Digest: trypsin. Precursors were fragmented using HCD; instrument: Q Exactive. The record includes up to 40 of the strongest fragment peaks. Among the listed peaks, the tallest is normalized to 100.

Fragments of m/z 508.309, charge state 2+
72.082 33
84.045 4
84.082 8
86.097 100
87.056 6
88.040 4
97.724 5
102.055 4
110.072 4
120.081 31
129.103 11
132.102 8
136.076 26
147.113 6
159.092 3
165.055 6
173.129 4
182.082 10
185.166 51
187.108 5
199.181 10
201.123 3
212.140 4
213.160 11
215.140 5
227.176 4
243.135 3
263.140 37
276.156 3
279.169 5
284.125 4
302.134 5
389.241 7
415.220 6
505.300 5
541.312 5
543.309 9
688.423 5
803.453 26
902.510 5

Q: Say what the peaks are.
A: y1 (147.113), y2 (276.156), y3 (389.241), y6 (688.423), y7 (803.453), b2 (213.160), b4 (415.220), y1-H2O (129.103), a2 (185.166), int SV (187.108), int LL-CO (199.181), int LE-CO (215.140), int LL (227.176), int LE (243.135), int VDS-H2O (284.125), int VDS (302.134), Imm-V (72.082), Imm-E-H2O (84.045), Imm-K-NH3 (84.082), Imm-L/I (86.097), Imm-D (88.040), Imm-E (102.055)

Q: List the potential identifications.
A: LVDSVLLEK (0.99)

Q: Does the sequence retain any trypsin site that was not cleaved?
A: There are none.

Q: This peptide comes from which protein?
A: Purple acid phosphatase C-terminal domain-containing protein (NEMVEDRAFT_v1g224141, A7T9E6), residues 114 to 122.

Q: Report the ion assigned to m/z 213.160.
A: At m/z 213.160: b2, corresponding to the first 2 residues (LV), charge 1+.

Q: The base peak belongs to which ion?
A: At m/z 86.097 the ion is Imm-L/I, which denotes the immonium ion of leucine or isoleucine.